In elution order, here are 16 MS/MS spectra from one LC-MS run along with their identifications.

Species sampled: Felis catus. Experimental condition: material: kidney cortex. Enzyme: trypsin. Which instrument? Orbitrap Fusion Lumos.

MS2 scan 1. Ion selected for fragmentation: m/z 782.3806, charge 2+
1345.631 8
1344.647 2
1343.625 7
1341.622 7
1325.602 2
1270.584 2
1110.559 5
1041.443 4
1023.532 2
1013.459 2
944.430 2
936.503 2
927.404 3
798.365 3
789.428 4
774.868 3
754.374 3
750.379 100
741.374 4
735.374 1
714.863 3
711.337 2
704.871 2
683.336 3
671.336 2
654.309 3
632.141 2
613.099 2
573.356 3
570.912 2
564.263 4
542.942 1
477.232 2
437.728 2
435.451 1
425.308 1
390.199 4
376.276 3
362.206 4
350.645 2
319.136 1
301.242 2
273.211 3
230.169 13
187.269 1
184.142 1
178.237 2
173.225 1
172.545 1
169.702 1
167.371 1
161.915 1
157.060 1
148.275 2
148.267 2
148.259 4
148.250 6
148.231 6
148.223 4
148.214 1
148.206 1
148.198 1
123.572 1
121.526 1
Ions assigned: y1 (376.276) | b1 (390.199) | b2 (477.232) | b3 (564.263) | b4 (711.337) | b5 (798.365) | b6 (927.404) | b7 (1041.443) | y3-CH4SO (573.356) | y5-CH4SO (789.428) | y6-CH4SO (936.503) | y7-CH4SO (1023.532) | y8-CH4SO (1110.559) | a1 (362.206) | a4 (683.336) | a7 (1013.459) | p-CH4SO++ (750.379) | cleaved tag (230.169)
Proposed peptide: (tmt)-C(cam)SSFSENM(ox)K(tmt) - very likely

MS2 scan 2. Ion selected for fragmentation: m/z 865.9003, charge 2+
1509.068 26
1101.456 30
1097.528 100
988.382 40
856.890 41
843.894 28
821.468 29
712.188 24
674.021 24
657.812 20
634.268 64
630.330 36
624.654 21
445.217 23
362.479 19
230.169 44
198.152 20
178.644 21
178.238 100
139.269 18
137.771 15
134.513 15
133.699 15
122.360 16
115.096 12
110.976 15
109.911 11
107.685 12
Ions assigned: y5 (630.330) | y9 (1097.528) | b3 (634.268) | b6 (988.382) | b7 (1101.456) | y3-NH3 (445.217) | p-H2O++ (856.890) | cleaved tag (230.169)
Proposed peptide: (tmt)-C(cam)EDGHC(cam)IPATWR - very likely

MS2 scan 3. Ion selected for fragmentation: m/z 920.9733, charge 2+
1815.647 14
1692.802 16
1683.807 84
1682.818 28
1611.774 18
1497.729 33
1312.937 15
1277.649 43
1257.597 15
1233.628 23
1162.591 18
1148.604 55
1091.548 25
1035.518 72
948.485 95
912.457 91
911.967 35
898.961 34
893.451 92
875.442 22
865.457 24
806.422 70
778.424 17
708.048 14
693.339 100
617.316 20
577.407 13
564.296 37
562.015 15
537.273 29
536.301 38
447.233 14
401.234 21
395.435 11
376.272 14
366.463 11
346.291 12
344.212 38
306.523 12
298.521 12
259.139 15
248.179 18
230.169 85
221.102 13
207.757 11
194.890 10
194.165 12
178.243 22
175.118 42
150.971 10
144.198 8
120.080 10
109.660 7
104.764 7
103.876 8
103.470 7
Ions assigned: y1 (175.118) | y4 (537.273) | y9 (948.485) | y10 (1035.518) | y11 (1148.604) | y12 (1277.649) | y14 (1497.729) | b1 (344.212) | b2 (401.234) | b3 (564.296) | b4 (693.339) | b5 (806.422) | b6 (893.451) | b8 (1091.548) | b9 (1162.591) | b10 (1233.628) | y2-NH3 (259.139) | b6-H2O (875.442) | a3 (536.301) | a5 (778.424) | a6 (865.457) | p-H2O++ (911.967) | p-NH3++ (912.457) | Imm-F (120.080) | cleaved tag (230.169)
Proposed peptide: (tmt)-NGYELSPTAAANFTR - near certain

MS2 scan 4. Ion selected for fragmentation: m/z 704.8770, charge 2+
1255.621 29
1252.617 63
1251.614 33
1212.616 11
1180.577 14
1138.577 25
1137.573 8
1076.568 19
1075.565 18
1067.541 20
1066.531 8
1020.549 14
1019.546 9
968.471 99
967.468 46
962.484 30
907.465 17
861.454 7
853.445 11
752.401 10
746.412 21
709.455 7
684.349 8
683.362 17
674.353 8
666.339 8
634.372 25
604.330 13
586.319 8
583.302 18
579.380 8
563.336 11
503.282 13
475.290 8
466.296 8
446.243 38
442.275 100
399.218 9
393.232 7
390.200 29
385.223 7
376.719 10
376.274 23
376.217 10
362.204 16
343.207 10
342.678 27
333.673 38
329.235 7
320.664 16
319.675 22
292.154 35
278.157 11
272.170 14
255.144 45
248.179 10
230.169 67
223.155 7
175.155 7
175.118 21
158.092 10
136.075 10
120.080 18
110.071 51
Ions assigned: y1 (175.118) | y2 (272.170) | y3 (343.207) | y4 (442.275) | y9 (1019.546) | b1 (390.200) | b2 (503.282) | b3 (604.330) | b6 (967.468) | b7 (1066.531) | b8 (1137.573) | y1-NH3 (158.092) | y2-NH3 (255.144) | b3-H2O (586.319) | a1 (362.204) | a2 (475.290) | Imm-F (120.080) | cleaved tag (230.169)
Proposed peptide: (tmt)-C(cam)LTFTDVAPR - near certain

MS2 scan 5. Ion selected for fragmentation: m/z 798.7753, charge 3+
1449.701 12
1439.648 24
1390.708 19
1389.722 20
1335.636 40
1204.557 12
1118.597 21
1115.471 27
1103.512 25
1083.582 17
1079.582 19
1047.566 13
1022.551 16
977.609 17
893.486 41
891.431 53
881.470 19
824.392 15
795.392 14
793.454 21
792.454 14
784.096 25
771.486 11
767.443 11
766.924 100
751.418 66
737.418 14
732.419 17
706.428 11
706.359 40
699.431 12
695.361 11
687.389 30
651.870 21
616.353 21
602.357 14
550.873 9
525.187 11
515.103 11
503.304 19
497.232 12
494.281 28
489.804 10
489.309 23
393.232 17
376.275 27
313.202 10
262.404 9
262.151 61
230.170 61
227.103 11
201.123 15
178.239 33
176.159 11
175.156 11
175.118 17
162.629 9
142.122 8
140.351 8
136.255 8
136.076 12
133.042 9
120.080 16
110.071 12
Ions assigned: y1 (175.118) | y7 (893.486) | y12 (1389.722) | y12++ (695.361) | y19++ (1047.566) | b4++ (313.202) | b8++ (503.304) | b10++ (616.353) | b11++ (651.870) | b12++ (687.389) | b13++ (751.418) | b15++ (881.470) | b6-NH3 (792.454) | int. PEAAQ (497.232) | Imm-F (120.080) | Imm-Y (136.076) | cleaved tag (230.170)
Proposed peptide: (tmt)-AAPRPSPVPEAAQPYLFTPR - very likely

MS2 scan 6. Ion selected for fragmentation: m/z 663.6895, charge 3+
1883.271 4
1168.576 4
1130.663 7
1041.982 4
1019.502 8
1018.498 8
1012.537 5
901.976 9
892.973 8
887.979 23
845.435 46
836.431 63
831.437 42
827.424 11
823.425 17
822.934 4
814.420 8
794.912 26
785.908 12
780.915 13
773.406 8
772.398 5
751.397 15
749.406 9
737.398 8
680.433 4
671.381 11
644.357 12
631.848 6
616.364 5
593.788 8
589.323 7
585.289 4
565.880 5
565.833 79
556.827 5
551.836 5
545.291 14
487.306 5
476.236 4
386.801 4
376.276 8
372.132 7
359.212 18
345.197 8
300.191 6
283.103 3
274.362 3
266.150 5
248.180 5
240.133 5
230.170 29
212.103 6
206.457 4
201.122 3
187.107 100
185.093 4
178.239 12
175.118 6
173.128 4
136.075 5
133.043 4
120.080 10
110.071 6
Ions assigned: y2 (187.107) | y3 (300.191) | b1 (359.212) | b2 (545.291) | b3 (644.357) | b4 (773.406) | b5 (1130.663) | b5++ (565.833) | b7++ (671.381) | b8++ (751.397) | b9++ (794.912) | b10++ (845.435) | b11++ (901.976) | b5-H2O++ (556.827) | b9-H2O++ (785.908) | b10-H2O++ (836.431) | b11-H2O++ (892.973) | a3 (616.364) | int. PN (212.103) | int. PNC(cam) (372.132) | int. EK(tmt) (487.306) | Imm-C(cam) (133.043) | cleaved tag (230.170)
Proposed peptide: (tmt)-EWVEK(tmt)PNC(cam)STLPA - near certain

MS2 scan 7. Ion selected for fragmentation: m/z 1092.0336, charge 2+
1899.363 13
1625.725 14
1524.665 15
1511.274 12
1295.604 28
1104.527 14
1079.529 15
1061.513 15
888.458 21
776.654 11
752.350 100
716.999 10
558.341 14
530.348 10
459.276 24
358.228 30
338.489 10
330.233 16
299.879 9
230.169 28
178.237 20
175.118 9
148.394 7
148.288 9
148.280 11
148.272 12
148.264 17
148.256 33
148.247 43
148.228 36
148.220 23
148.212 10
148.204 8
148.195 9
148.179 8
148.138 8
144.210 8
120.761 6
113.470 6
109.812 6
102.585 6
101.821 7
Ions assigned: y1 (175.118) | y6 (752.350) | y9 (1079.529) | y11 (1295.604) | y14 (1524.665) | y15 (1625.725) | b1 (358.228) | b2 (459.276) | b3 (558.341) | b7 (888.458) | b9 (1104.527) | y9-H2O (1061.513) | a1 (330.233) | a3 (530.348) | cleaved tag (230.169)
Proposed peptide: (tmt)-QTVTGGDSEIVDGFNVC(cam)R - very likely

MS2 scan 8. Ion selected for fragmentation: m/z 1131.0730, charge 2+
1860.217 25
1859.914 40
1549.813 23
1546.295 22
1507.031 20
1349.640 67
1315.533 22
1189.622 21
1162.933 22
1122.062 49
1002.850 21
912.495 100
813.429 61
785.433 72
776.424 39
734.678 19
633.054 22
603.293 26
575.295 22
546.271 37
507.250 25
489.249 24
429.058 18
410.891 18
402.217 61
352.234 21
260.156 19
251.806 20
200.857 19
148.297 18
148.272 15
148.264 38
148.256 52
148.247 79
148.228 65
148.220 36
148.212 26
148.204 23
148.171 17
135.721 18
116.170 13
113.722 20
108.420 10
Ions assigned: y5 (507.250) | y8 (776.424) | y13 (1189.622) | y14 (1349.640) | y20 (1859.914) | b2 (402.217) | b3 (489.249) | b4 (546.271) | b5 (603.293) | b7 (813.429) | b8 (912.495) | a5 (575.295) | a7 (785.433) | p-H2O++ (1122.062)
Proposed peptide: (tmt)-GDSGGPLVC(cam)GGVAEAVVTSGSR - very likely

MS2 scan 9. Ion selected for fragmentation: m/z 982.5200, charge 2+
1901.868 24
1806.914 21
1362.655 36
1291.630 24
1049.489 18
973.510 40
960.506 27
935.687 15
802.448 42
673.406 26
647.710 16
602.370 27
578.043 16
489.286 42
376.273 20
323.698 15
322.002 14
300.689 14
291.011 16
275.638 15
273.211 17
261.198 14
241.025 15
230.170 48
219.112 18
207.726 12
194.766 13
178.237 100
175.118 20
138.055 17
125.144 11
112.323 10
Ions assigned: y1 (175.118) | y11 (1291.630) | y12 (1362.655) | b3 (489.286) | b4 (602.370) | b5 (673.406) | b6 (802.448) | p-H2O++ (973.510) | cleaved tag (230.170)
Proposed peptide: (tmt)-TGTLAELNTSGELC(cam)IR - very likely

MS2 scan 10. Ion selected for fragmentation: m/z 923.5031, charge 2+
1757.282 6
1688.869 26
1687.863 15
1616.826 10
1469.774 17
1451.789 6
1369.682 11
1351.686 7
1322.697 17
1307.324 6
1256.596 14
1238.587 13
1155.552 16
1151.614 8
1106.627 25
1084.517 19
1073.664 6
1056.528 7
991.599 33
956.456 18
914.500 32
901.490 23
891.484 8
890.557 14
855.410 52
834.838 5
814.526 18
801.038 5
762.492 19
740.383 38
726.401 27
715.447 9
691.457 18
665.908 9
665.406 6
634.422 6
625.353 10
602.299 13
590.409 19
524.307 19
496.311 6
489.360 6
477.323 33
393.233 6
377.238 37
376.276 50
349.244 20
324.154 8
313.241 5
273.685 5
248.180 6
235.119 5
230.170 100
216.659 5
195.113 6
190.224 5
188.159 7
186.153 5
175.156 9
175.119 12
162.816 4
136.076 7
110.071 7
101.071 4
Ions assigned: y1 (376.276) | y2 (477.323) | y3 (590.409) | y4 (691.457) | y5 (762.492) | y6 (890.557) | y7 (991.599) | y8 (1106.627) | y10 (1322.697) | y11 (1469.774) | b1 (377.238) | b2 (524.307) | b3 (625.353) | b4 (740.383) | b5 (855.410) | b6 (956.456) | b7 (1084.517) | b8 (1155.552) | b9 (1256.596) | b10 (1369.682) | b9-H2O (1238.587) | b10-H2O (1351.686) | a1 (349.244) | a7 (1056.528) | p-H2O++ (914.500) | Imm-Q (101.071) | cleaved tag (230.170)
Proposed peptide: (tmt)-FFTDDTQATLTK(tmt) - near certain

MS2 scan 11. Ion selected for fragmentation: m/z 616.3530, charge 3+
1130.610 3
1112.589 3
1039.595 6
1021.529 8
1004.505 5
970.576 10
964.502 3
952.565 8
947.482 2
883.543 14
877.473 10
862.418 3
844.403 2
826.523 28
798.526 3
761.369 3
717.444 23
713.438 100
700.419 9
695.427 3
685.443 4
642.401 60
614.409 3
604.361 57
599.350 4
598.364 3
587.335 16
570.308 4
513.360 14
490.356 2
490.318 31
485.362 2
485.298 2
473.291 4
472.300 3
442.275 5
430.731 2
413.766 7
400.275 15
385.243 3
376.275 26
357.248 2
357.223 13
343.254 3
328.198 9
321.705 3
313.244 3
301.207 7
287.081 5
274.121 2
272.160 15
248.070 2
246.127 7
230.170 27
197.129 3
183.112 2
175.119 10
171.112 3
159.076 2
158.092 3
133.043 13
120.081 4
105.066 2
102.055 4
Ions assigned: y1 (376.275) | y2 (490.318) | y3 (604.361) | y4 (717.444) | y5 (877.473) | y6 (964.502) | y7 (1021.529) | b1 (301.207) | b2 (400.275) | b3 (513.360) | b4 (642.401) | b5 (713.438) | b6 (826.523) | b7 (883.543) | b8 (970.576) | b9 (1130.610) | y2-NH3 (473.291) | y3-NH3 (587.335) | y4-NH3 (700.419) | y5-NH3++ (430.731) | y6-NH3 (947.482) | y7-NH3 (1004.505) | b5-H2O (695.427) | b8-H2O (952.565) | b9-H2O (1112.589) | a3 (485.362) | a4 (614.409) | a5 (685.443) | a6 (798.526) | int. LG (171.112) | int. C(cam)L-CO (246.127) | int. SC(cam) (248.070) | int. C(cam)L (274.121) | Imm-E (102.055) | Imm-C(cam) (133.043) | cleaved tag (230.170)
Proposed peptide: (tmt)-AVLEALGSC(cam)LNNK(tmt) - near certain

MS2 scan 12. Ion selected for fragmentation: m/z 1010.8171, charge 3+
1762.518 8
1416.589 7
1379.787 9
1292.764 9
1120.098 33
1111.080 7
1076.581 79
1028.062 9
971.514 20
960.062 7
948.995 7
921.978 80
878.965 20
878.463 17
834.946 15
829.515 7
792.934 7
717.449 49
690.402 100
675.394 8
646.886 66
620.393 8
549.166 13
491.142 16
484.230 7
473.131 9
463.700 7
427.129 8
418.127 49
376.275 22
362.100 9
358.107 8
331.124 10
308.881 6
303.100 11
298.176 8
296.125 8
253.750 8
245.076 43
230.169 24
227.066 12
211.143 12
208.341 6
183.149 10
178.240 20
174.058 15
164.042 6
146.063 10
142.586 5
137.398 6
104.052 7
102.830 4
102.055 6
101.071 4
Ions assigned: y1 (376.275) | y3 (620.393) | y4 (717.449) | y9 (1292.764) | y9++ (646.886) | y10 (1379.787) | y10++ (690.402) | y13++ (834.946) | y14++ (878.463) | y15++ (921.978) | y16++ (971.514) | y17++ (1028.062) | y18++ (1076.581) | y19++ (1120.098) | b1 (174.058) | b2 (303.100) | b3 (418.127) | b4 (549.166) | a1 (146.063) | int. PL-CO (183.149) | int. PL (211.143) | int. ED-H2O (227.066) | int. ED (245.076) | int. SPL (298.176) | int. DQS (331.124) | int. DMD (362.100) | int. EDMD (491.142) | Imm-Q (101.071) | Imm-E (102.055) | Imm-M (104.052) | cleaved tag (230.169) | y14++ iso1 (878.965)
Proposed peptide: (ac)-MEDMDQSPLVSSSSDSPPRPQPPFK(tmt) - near certain

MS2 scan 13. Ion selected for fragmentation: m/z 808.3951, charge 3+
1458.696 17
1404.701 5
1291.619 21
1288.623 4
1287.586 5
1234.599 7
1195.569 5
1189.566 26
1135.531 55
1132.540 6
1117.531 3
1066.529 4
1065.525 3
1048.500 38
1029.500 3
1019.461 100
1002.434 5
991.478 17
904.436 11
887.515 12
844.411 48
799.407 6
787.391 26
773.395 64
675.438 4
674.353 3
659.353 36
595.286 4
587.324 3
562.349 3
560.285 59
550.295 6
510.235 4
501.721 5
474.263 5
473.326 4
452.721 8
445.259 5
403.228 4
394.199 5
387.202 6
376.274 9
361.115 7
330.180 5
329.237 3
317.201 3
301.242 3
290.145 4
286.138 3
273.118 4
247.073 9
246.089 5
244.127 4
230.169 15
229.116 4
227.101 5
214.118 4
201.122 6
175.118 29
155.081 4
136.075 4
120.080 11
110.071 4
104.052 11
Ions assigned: y1 (175.118) | y2 (290.145) | y3 (403.228) | y4 (474.263) | y7 (787.391) | y7++ (394.199) | y8 (844.411) | y9 (991.478) | y10 (1048.500) | y11 (1135.531) | y12 (1234.599) | y13 (1291.619) | y14 (1404.701) | b1 (317.201) | b3 (445.259) | b4 (560.285) | b5 (659.353) | b6 (773.395) | b7 (904.436) | b8 (1019.461) | b9 (1132.540) | b10 (1189.566) | b11 (1288.623) | y2-NH3 (273.118) | y11-H2O (1117.531) | b8-NH3 (1002.434) | int. GP (155.081) | int. DI-CO (201.122) | int. VN (214.118) | int. PE (227.101) | int. DI (229.116) | int. GVS (244.127) | int. NM (246.089) | int. MD (247.073) | int. ADV (286.138) | int. NMD (361.115) | Imm-M (104.052) | Imm-F (120.080) | cleaved tag (230.169)
Proposed peptide: (tmt)-SGADVNMDIGVSGFGPESAIDR - near certain

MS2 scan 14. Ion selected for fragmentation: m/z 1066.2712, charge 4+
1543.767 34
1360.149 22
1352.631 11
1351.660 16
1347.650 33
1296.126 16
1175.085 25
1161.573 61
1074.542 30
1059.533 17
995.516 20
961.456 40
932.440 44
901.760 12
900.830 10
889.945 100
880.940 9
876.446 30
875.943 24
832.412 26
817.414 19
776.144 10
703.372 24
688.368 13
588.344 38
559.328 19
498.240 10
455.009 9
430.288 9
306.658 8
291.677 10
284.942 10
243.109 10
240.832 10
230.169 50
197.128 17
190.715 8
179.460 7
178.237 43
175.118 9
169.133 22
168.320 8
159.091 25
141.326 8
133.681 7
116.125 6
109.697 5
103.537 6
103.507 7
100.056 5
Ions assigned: y1 (175.118) | y5 (588.344) | y6 (703.372) | y7 (832.412) | y8 (961.456) | y9 (1074.542) | y10 (1161.573) | y11 (1347.650) | y13 (1543.767) | b2 (430.288) | b3 (559.328) | b4 (688.368) | b5 (817.414) | b6 (932.440) | b11++ (889.945) | b14++ (1059.533) | b19++ (1360.149) | b11-H2O++ (880.940) | int. PV-CO (169.133) | int. PV (197.128) | int. NQ (243.109) | Imm-W (159.091) | cleaved tag (230.169)
Proposed peptide: (tmt)-SLEEEDQETMK(tmt)PLETENQEPVWSLEEDQATLR - near certain

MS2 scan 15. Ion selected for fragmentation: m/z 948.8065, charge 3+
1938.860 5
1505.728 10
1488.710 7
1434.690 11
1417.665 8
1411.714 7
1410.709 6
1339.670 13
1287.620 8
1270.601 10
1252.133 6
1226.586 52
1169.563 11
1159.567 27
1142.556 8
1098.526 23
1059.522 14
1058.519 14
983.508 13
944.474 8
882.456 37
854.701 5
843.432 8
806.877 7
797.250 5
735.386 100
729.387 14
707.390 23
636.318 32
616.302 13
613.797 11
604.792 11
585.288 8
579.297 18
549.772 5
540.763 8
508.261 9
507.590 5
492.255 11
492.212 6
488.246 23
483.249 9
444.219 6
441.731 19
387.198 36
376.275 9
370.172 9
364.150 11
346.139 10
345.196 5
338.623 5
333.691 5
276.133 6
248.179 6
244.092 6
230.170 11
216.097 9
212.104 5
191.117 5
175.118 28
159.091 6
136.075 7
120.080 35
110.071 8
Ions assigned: y1 (175.118) | y3 (387.198) | y4 (488.246) | y5 (616.302) | y6 (729.387) | y7 (843.432) | y8 (944.474) | y9 (1058.519) | y10 (1159.567) | y11 (1287.620) | y12 (1434.690) | y13 (1505.728) | b1 (345.196) | b2 (508.261) | b3 (579.297) | b4 (636.318) | b5 (735.386) | b6 (882.456) | b7 (983.508) | b8 (1098.526) | b9 (1169.563) | b10 (1226.586) | b11 (1339.670) | b12 (1410.709) | y3-NH3 (370.172) | y11-NH3 (1270.601) | y12-NH3 (1417.665) | y13-NH3 (1488.710) | a5 (707.390) | int. TN (216.097) | int. DAG (244.092) | int. FQ (276.133) | int. FTD-H2O (346.139) | int. FTD (364.150) | Imm-F (120.080) | Imm-Y (136.075) | cleaved tag (230.170) | y9 iso1 (1059.522) | b12 iso1 (1411.714)
Proposed peptide: (tmt)-DYAGVFTDAGLAFQTNTNLQTPDR - near certain

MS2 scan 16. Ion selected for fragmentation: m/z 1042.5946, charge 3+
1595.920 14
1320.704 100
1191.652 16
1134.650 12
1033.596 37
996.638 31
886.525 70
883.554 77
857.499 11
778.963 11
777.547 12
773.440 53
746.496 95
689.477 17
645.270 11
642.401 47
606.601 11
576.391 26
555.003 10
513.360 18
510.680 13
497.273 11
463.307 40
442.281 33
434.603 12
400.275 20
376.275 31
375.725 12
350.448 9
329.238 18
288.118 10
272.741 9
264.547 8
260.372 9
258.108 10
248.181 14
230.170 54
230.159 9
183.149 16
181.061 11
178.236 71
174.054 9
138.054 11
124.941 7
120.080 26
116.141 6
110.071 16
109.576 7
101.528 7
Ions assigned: y1 (376.275) | y2 (463.307) | y3 (576.391) | y4 (689.477) | y5 (746.496) | y6 (883.554) | y6++ (442.281) | y7 (996.638) | y13 (1595.920) | b1 (329.238) | b2 (400.275) | b3 (513.360) | b4 (642.401) | b5 (773.440) | b6 (886.525) | b7 (1033.596) | b8 (1134.650) | b9 (1191.652) | b10 (1320.704) | int. QE (258.108) | int. TGE (288.118) | int. PISAQ (497.273) | Imm-H (110.071) | Imm-F (120.080) | cleaved tag (230.170)
Proposed peptide: (tmt)-VALEMLFTGEPISAQEALLHGLLSK(tmt) - near certain